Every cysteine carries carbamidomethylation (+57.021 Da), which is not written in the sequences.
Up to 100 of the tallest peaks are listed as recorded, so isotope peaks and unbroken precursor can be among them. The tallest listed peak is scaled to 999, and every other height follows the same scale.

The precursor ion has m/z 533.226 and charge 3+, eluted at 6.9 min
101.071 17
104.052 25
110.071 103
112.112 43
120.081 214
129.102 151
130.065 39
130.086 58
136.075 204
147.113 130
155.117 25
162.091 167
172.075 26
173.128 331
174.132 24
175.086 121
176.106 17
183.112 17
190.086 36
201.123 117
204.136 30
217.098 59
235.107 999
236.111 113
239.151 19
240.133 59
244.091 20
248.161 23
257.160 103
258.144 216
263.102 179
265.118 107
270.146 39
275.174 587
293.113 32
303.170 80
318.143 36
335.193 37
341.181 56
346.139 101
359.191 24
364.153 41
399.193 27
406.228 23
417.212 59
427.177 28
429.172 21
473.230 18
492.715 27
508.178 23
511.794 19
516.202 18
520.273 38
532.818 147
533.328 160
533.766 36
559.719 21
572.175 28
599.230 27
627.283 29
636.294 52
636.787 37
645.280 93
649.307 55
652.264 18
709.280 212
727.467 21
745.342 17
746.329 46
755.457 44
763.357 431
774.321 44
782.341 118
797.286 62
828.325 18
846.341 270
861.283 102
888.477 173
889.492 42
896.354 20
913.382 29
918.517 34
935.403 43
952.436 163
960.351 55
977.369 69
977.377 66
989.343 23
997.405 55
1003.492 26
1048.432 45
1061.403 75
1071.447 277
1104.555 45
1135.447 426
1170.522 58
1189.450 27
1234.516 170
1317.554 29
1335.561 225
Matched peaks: 101.071 immonium Q | 104.052 immonium M | 110.071 immonium H | 120.081 immonium F | 129.102 y1-H2O | 130.086 y1-NH3 | 147.113 y1 | 173.128 TV-CO internal | 174.132 TV-CO internal M+1 | 183.112 TV-H2O internal | 201.123 TV internal | 235.107 a2 | 236.111 a2 M+1 | 244.091 DQ internal | 257.160 y2-H2O | 258.144 y2-NH3 | 263.102 b2 | 275.174 y2 | 346.139 b3-H2O | 359.191 TVSA internal | 364.153 b3 | 427.177 SAMH internal | 516.202 y9-NH3²⁺ | 559.719 y10-NH3²⁺ | 645.280 y6-CH4SO | 652.264 y5 | 709.280 y6 | 782.341 y7-CH4SO | 828.325 y7-H2O | 846.341 y7 | 913.382 y8-CH4SO | 960.351 y8-NH3 | 977.377 y8 | 1071.447 y10-CH4SO | 1135.447 y10 | 1170.522 y11-CH4SO | 1234.516 y11 | 1317.554 y12-H2O | 1335.561 y12
Rank 1: DFTVSAMHGDM(+15.99)DQK (firm, 99%)
Chemical formula: C65H100N18O25S2; Matched intensity: 61%; Bonds covered: 9 of 13; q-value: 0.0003; Neutral mass: 1596.656 Da

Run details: The digesting enzyme was trypsin. The mass spectrometer used for acquisition was Orbitrap Fusion Lumos.